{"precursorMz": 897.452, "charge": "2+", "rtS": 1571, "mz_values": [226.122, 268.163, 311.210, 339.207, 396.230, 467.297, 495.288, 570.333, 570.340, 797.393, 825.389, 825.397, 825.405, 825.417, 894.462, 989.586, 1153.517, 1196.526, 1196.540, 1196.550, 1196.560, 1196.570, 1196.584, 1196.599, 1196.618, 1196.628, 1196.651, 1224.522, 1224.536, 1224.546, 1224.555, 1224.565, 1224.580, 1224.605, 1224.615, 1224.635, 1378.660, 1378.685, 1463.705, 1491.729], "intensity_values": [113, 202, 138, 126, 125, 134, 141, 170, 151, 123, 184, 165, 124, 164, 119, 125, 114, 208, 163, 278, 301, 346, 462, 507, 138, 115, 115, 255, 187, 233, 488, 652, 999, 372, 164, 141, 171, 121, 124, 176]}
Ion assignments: y7 at 570.33, b7 at 825.39, b11 at 1153.52, b12 at 1224.57, b14 at 1378.66, b15 at 1491.73, a7 at 797.39, a12 at 1196.57
First choice: [Acetyl]-MEPRPTAPSSGAPGLAGVG
Assignment confidence: 90%
Formula: C76H124N22O26S
Monoisotopic mass: 1792.8778 Da
Explained intensity: 21%
Bond coverage: 5 of 18
Species: Homo sapiens
Residues whose order the peaks leave open: M1-A7, P8-G11, P13-G14, A16-G19

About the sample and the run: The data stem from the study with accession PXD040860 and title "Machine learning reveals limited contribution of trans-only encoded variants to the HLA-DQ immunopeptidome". The material is from Homo sapiens. Recorded for this sample: run type: fraction series; strain: IHW09043; material: HLA-homozygous B lymphoblastoid cells; medium: RPMI with 15% fetal bovine serum and sodium pyruvate; extract: HLA-DQ-bound peptides (SPVL3 antibody affinity eluate); fraction: RP-HPLC fraction 21. No protease step here; the peptides were measured undigested. Run on TripleTOF 5600.